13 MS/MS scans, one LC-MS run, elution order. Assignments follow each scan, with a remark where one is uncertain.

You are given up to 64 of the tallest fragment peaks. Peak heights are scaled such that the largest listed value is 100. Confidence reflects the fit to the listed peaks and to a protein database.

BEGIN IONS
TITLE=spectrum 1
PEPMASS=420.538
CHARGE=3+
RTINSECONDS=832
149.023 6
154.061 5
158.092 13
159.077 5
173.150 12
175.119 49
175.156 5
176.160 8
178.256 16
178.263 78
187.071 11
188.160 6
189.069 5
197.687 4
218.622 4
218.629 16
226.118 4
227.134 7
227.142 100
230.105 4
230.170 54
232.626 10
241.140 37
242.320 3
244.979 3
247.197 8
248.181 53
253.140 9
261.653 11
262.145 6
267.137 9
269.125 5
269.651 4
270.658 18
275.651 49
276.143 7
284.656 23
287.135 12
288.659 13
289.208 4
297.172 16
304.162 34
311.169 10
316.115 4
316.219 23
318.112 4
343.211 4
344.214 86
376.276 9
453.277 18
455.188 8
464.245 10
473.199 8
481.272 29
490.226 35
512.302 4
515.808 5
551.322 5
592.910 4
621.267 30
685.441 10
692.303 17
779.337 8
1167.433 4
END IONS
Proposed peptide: (tmt)-NHSAMGEER
Estimated probability: 95%
Modified residues: a TMT 6/10/11-plex tag on the N-terminus
Peak annotations: 158.09 -> y1-NH3; 159.08 -> internal SA; 175.12 -> y1; 187.07 -> internal GE; 189.07 -> internal MG; 230.17 -> cleaved tag; 232.63 -> b2-NH3²⁺; 241.14 -> b2²⁺; 275.65 -> b3-H2O²⁺; 276.14 -> b3-NH3²⁺; 284.66 -> b3²⁺; 287.14 -> y2-NH3; 304.16 -> y2; 311.17 -> b4-H2O²⁺; 316.12 -> internal GEE; 316.22 -> a1; 318.11 -> internal MGE; 344.21 -> b1; 453.28 -> a2; 464.25 -> b2-NH3; 473.20 -> y4-NH3; 481.27 -> b2; 490.23 -> y4; 621.27 -> y5; 692.30 -> y6; 779.34 -> y7

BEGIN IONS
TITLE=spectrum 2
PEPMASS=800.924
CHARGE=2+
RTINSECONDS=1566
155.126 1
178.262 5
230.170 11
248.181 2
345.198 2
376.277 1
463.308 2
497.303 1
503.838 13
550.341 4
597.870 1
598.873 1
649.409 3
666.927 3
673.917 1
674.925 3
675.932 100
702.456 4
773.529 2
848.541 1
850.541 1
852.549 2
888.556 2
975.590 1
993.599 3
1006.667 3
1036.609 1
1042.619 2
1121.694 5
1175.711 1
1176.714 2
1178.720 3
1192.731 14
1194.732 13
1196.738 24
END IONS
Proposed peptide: unassigned

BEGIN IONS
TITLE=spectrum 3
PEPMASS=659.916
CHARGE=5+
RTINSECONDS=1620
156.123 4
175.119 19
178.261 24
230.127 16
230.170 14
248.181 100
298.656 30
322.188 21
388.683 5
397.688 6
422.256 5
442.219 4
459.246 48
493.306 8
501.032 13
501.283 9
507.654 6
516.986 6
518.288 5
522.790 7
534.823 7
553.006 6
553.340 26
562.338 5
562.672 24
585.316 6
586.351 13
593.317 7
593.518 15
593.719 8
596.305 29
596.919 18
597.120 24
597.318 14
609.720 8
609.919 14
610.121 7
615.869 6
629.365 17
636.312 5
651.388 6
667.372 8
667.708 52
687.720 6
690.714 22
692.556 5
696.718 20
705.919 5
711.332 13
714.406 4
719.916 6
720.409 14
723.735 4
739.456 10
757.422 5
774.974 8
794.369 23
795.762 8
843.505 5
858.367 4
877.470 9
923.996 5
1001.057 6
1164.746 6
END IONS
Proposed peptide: no reliable match

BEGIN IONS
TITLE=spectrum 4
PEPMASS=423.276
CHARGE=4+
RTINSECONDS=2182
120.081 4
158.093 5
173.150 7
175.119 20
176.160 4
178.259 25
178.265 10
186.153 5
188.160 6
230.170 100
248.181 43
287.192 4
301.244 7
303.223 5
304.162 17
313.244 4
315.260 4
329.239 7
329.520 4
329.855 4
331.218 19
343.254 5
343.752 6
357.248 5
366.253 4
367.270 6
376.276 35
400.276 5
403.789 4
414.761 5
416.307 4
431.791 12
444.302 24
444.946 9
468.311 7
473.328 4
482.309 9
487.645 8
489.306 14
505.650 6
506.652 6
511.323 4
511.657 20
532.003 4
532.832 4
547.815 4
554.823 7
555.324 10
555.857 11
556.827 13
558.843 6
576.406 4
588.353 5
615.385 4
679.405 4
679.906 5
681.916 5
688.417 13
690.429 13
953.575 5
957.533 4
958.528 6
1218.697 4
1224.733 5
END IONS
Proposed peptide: (tmt)-TLLRDEK(tmt)K(tmt)
Estimated probability: 95%
Modified residues: a TMT 6/10/11-plex tag on the N-terminus, a TMT 6/10/11-plex tag on K7 and a TMT 6/10/11-plex tag on K8
Peak annotations: 230.17 -> cleaved tag; 303.22 -> a1; 331.22 -> b1; 357.25 -> b4²⁺; 367.27 -> y2²⁺; 376.28 -> y1; 414.76 -> b5²⁺; 416.31 -> a2; 431.79 -> y3²⁺; 444.30 -> b2; 489.31 -> y4²⁺; 558.84 -> y5-NH3²⁺; 615.39 -> y6-NH3²⁺

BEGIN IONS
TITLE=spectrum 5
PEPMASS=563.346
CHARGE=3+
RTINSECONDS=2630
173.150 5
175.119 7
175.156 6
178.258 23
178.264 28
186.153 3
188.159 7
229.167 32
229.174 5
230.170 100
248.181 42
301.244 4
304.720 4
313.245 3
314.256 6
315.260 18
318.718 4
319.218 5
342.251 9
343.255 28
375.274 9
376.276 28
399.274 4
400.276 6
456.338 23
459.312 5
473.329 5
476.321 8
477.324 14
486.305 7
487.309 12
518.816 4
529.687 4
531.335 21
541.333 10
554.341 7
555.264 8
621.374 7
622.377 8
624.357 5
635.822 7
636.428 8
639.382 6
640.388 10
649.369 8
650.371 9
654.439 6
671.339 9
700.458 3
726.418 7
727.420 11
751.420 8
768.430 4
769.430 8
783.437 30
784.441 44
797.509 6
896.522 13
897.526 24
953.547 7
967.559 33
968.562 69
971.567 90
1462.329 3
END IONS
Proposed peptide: no peptide assigned

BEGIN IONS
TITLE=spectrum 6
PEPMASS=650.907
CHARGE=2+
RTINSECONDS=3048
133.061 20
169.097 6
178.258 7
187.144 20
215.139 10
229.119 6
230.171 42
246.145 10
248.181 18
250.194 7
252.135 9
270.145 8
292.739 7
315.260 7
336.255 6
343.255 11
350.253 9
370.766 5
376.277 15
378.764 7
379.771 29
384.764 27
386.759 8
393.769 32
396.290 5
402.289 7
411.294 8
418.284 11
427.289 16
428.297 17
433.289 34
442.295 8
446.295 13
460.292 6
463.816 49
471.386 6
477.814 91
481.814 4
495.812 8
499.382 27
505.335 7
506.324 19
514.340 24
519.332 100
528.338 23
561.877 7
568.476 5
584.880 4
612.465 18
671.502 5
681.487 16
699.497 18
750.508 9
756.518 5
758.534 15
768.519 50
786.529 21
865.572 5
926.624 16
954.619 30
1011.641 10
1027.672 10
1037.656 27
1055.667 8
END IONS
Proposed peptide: no reliable match

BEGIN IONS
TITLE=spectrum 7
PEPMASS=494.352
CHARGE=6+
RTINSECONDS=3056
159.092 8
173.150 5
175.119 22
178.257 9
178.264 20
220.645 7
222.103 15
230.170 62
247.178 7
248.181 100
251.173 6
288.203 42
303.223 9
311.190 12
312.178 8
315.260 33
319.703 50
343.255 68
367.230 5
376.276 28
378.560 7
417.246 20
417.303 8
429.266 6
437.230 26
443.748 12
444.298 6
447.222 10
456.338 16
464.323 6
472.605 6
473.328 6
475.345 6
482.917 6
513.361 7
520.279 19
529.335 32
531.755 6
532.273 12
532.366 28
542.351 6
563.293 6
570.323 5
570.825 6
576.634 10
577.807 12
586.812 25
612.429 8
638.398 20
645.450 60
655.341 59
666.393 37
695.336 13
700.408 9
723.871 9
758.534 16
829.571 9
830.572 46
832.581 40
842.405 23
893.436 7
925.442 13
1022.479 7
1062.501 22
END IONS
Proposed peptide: none found

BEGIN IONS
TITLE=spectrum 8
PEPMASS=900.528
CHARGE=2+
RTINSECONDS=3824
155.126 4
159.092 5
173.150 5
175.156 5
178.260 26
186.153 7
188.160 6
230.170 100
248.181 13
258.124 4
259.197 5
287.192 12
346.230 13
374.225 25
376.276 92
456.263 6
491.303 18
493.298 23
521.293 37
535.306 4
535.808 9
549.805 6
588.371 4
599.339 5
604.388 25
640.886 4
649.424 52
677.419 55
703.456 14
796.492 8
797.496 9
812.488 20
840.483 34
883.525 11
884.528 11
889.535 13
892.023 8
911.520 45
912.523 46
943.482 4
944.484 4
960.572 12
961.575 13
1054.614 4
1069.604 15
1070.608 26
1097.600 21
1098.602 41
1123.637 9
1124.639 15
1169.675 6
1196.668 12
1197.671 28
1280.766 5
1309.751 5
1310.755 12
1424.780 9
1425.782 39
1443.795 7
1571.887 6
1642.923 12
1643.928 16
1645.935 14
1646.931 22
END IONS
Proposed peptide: not identified

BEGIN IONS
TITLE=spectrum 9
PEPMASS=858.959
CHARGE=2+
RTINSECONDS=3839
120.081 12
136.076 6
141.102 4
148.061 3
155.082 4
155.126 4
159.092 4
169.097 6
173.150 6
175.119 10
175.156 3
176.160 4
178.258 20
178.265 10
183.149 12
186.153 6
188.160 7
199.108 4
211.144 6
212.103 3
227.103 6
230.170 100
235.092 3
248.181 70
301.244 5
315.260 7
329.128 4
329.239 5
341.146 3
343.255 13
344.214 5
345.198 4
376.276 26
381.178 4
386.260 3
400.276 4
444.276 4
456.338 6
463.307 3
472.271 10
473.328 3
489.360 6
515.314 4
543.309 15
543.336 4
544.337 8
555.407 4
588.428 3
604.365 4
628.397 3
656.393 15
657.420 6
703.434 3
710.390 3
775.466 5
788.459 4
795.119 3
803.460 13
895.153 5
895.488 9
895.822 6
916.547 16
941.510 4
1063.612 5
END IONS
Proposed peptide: unidentified

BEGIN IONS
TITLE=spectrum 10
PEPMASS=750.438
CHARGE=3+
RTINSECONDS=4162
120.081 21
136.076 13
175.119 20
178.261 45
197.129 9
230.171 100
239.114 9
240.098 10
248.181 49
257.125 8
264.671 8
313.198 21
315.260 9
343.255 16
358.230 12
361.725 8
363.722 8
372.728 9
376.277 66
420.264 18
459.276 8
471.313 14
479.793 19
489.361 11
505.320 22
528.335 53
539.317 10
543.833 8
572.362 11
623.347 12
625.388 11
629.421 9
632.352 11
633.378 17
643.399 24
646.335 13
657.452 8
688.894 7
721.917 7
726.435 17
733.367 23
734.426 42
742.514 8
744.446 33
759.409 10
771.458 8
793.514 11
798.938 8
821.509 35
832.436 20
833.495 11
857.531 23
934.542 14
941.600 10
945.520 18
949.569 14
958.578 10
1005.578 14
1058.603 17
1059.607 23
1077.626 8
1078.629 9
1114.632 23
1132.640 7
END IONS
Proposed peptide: no reliable match

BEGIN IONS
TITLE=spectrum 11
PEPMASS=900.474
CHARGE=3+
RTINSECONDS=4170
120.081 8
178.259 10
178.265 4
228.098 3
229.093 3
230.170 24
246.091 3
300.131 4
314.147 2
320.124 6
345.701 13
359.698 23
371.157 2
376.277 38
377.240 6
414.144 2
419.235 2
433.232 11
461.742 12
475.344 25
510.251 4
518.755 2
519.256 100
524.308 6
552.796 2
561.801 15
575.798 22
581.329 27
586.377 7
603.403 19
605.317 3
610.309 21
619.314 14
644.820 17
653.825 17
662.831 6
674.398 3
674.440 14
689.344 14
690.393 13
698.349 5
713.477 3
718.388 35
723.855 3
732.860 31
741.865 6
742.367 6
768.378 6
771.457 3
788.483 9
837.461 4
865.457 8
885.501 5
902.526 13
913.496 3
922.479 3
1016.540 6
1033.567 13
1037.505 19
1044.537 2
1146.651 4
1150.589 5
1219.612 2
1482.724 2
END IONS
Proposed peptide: (tmt)-FFGHFGDLSSASAIMNNAQVK(tmt)
Estimated probability: 99%
Modified residues: a TMT 6/10/11-plex tag on the N-terminus and a TMT 6/10/11-plex tag on K21
Peak annotations: 120.08 -> imm. F; 229.09 -> internal NN; 230.17 -> cleaved tag; 246.09 -> internal MN; 300.13 -> internal NNA; 314.15 -> internal NAQ; 320.12 -> internal FGD; 359.70 -> b4²⁺; 376.28 -> y1; 377.24 -> b1; 433.23 -> b5²⁺; 461.74 -> b6²⁺; 475.34 -> y2; 510.25 -> b7-H2O²⁺; 519.26 -> b7²⁺; 524.31 -> b2; 575.80 -> b8²⁺; 581.33 -> b3; 586.38 -> y3-NH3; 603.40 -> y3; 610.31 -> b9-H2O²⁺; 619.31 -> b9²⁺; 653.83 -> b10-H2O²⁺; 662.83 -> b10²⁺; 674.44 -> y4; 689.34 -> b11-H2O²⁺; 690.39 -> a4; 698.35 -> b11²⁺; 718.39 -> b4; 732.86 -> b12-H2O²⁺; 741.87 -> b12²⁺; 742.37 -> b12²⁺ isotope; 768.38 -> b13-H2O²⁺; 771.46 -> y5-NH3; 788.48 -> y5; 837.46 -> a5; 865.46 -> b5; 885.50 -> y6-NH3; 902.53 -> y6; 922.48 -> b6; 1016.54 -> y7-NH3; 1033.57 -> y7; 1037.51 -> b7; 1146.65 -> y8; 1150.59 -> b8; 1219.61 -> b9-H2O; 1482.72 -> b12

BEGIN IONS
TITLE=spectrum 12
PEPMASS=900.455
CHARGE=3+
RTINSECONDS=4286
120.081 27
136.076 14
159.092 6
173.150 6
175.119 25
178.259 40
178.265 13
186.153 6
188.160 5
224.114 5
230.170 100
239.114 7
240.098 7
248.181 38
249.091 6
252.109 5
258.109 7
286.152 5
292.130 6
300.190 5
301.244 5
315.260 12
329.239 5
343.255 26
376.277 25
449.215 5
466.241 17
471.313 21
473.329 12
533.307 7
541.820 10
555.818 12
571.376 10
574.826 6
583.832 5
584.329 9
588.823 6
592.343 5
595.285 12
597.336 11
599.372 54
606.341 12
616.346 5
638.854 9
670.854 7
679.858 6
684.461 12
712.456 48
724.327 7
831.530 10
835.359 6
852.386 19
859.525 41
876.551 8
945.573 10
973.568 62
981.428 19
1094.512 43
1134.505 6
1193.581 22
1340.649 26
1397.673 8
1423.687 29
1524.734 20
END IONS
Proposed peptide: no confident match

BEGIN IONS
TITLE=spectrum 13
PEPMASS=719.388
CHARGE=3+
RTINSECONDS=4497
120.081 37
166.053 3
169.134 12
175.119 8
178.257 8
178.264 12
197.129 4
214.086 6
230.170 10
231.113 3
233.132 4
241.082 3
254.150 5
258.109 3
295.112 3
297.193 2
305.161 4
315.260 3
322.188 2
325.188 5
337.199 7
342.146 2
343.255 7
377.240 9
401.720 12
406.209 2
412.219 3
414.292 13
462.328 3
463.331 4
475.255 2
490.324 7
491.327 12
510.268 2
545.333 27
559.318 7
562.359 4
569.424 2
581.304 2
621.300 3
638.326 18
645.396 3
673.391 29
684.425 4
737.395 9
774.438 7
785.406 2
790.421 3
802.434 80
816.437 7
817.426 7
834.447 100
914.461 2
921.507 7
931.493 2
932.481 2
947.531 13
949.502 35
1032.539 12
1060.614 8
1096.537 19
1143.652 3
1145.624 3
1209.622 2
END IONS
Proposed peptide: (tmt)-LAMQEFM(ox)ILPVGASTFR
Estimated probability: 99%
Modified residues: a TMT 6/10/11-plex tag on the N-terminus and oxidation on M7
Peak annotations: 120.08 -> imm. F; 169.13 -> internal PV-CO; 175.12 -> y1; 197.13 -> internal PV; 230.17 -> cleaved tag; 254.15 -> internal PVG; 258.11 -> internal QE; 295.11 -> internal FM(ox); 305.16 -> y2-NH3; 315.26 -> a1; 322.19 -> y2; 325.19 -> internal PVGA; 343.26 -> b1; 406.21 -> y3-NH3; 412.22 -> internal PVGAS; 414.29 -> b2; 510.27 -> y4; 545.33 -> b3; 581.30 -> y5; 621.30 -> y6-NH3; 638.33 -> y6; 645.40 -> a4; 673.39 -> b4; 737.40 -> y7; 774.44 -> a5; 785.41 -> b5-NH3; 802.43 -> b5; 816.44 -> y8-H2O; 817.43 -> y8-NH3; 834.45 -> y8; 921.51 -> a6; 931.49 -> b6-H2O; 932.48 -> b6-NH3; 947.53 -> y9; 949.50 -> b6; 1032.54 -> b7-CH4SO; 1060.61 -> y10; 1096.54 -> b7; 1143.65 -> y11-CH4SO; 1145.62 -> b8-CH4SO; 1209.62 -> b8

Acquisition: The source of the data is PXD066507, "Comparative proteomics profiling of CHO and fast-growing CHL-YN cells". This one is from Cricetulus griseus. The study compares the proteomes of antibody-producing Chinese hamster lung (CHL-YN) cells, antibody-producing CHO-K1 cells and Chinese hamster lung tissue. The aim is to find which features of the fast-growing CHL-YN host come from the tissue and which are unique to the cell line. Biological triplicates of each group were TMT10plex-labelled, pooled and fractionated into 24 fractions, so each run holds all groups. Recorded for this sample: tmt channels: CHO-K1-IgG cells, CHL-YN-IgG cells, lung tissue (triplicates); fraction: 24. Peptides were produced with trypsin as the protease. Fragmentation: HCD; instrument: Orbitrap Fusion Lumos.